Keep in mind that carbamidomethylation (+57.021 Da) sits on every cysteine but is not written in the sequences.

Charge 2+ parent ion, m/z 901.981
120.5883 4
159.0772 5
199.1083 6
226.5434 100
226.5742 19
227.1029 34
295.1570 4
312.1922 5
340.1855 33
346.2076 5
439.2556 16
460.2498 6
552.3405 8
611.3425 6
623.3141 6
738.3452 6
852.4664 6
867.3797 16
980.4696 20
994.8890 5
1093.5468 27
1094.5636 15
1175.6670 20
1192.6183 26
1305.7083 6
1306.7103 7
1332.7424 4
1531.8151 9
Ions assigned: 346.2076: y3+, 460.2498: y4+, 623.3141: y5+, 738.3452: y6+, 867.3797: y7+, 980.4696: y8+, 1093.5468: y9+, 1192.6183: y10+, 1305.7083: y11+, 1531.8151: y13+, 159.0772: b2+, 611.3425: b6+, 340.1855: int(LPE), 439.2556: int(PEIV), 552.3405: int(PEIVL), 1306.7103: y11+ iso1
Likeliest peptide: TGLPEIVLIEDYNAQK
Match confidence: confident
Not ruled out: none in contention
Formula: C81H131N19O27; Theoretical neutral mass: 1801.9462 Da; Matched intensity: 48%; Protein: ABC-type sugar transport system, periplasmic component (Ferpe_1216, H9UCR1); Species: Fervidobacterium pennivorans; Neutral mass: 1801.947 Da

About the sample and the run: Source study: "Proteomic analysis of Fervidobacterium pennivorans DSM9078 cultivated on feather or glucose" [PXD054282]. The analysed material came from Fervidobacterium pennivorans DSM 9078. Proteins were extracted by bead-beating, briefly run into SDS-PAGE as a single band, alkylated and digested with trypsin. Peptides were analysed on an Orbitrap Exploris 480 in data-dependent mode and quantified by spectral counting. Experimental condition: strain: DSM 9078; genome: CP003260. Protease: trypsin. The instrument used was Orbitrap Exploris 480.